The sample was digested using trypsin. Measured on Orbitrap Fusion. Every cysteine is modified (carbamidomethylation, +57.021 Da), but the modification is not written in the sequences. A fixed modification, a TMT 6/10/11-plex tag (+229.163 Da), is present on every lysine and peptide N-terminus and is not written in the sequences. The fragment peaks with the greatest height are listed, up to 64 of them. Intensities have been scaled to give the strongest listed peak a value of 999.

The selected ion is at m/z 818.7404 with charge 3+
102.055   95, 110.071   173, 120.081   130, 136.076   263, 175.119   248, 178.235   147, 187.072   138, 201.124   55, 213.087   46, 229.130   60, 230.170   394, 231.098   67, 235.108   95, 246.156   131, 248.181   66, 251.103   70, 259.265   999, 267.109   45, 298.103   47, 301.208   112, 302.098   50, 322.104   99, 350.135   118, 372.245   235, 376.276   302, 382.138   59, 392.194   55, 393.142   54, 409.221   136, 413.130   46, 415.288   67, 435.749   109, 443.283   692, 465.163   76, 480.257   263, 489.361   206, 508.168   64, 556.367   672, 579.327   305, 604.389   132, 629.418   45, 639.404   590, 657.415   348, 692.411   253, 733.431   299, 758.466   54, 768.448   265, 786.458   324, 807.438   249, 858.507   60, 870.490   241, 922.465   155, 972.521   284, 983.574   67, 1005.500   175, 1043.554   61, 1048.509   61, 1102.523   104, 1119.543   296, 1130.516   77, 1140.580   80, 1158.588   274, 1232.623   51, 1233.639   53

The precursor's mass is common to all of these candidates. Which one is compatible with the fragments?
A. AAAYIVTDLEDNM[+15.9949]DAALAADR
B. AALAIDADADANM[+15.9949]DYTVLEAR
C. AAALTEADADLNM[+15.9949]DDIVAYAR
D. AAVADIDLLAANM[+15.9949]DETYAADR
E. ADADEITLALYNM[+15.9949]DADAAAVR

Answer: C
How many b and y ions does each candidate match? 4 for A, 5 for B, 17 for C, 3 for D and 2 for E.

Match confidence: 99%
Fragment ions:
ion	m/z
y1	175.12
y2	246.16
y3	409.22
y4	480.26
y5	579.33
y6	692.41
y7	807.44
y8	922.47
b1	301.21
b2	372.25
b3	443.28
b4	556.37
b5	657.42
b6	786.46
b8	972.52
b9	1043.55
b10	1158.59
y2-NH3	229.13
y3-NH3	392.19
y9-CH4SO	1005.50
y10-CH4SO	1119.54
y11-CH4SO	1232.62
b5-H2O	639.40
b6-H2O	768.45
b10-H2O	1140.58
a3	415.29
a5	629.42
a6	758.47
internal AD	187.07
internal TE-H2O	213.09
internal TE	231.10
internal AY	235.11
internal DAD	302.10
imm(E)	102.06
imm(Y)	136.08
cleaved tag	230.17